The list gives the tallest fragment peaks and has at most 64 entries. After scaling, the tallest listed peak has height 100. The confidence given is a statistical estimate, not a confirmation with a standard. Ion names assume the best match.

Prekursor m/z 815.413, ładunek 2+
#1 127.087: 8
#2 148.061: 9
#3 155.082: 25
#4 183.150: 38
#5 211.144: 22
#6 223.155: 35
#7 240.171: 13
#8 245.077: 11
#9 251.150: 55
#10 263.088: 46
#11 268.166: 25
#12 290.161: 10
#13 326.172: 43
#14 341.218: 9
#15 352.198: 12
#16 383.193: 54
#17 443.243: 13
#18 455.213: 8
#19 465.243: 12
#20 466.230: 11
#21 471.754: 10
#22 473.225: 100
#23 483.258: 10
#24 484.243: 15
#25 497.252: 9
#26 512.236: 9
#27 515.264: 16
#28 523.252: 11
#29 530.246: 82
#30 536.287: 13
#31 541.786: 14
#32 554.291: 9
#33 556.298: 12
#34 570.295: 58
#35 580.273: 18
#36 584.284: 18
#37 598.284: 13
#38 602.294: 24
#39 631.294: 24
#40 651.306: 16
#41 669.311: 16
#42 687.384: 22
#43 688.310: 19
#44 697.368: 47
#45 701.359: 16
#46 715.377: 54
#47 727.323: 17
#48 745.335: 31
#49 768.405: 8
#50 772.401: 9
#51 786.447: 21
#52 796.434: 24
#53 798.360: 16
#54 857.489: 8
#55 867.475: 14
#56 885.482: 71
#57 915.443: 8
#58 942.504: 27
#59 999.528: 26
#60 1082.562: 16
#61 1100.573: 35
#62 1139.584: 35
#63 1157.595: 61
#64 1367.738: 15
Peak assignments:
| m/z | ion |
|---|---|
| 148.061 | y1 |
| 263.088 | y2 |
| 473.225 | y4 |
| 530.246 | y5 |
| 631.294 | y6 |
| 688.310 | y7 |
| 745.335 | y8 |
| 915.443 | y10 |
| 251.150 | b2 |
| 352.198 | b3 |
| 515.264 | b4 |
| 602.294 | b5 |
| 715.377 | b6 |
| 885.482 | b8 |
| 443.243 | b8^2 |
| 942.504 | b9 |
| 471.754 | b9^2 |
| 999.528 | b10 |
| 1100.573 | b11 |
| 1157.595 | b12 |
| 1367.738 | b14 |
| 245.077 | y2-18 |
| 455.213 | y4-18 |
| 512.236 | y5-18 |
| 727.323 | y8-18 |
| 798.360 | y9-18 |
| 497.252 | b4-18 |
| 584.284 | b5-18 |
| 697.368 | b6-18 |
| 796.434 | b7-18 |
| 867.475 | b8-18 |
| 1082.562 | b11-18 |
| 541.786 | b11-18^2 |
| 1139.584 | b12-18 |
| 570.295 | b12-18^2 |
| 223.155 | a2 |
| 687.384 | a6 |
| 857.489 | a8 |
| 127.087 | int(GP-28) |
| 155.082 | int(GP) |
| 183.150 | int(PL-28) |
| 211.144 | int(PL) |
| 268.166 | int(GPL) |
| 326.172 | int(PLD) |
| 341.218 | int(LVAG) |
| 383.193 | int(GPLD) |
Call: HITYSLVAGGTGPLDE
Match probability: 0.99
Competing matches: none found
Cleavages seen: 12 of 15
Specificity: one end was not made by the enzyme
Residues whose order the peaks leave open: H1-I2, V7-A8, P13-L14

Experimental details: Cleavage enzyme: trypsin. The instrument was Q Exactive, and the fragmentation method was HCD.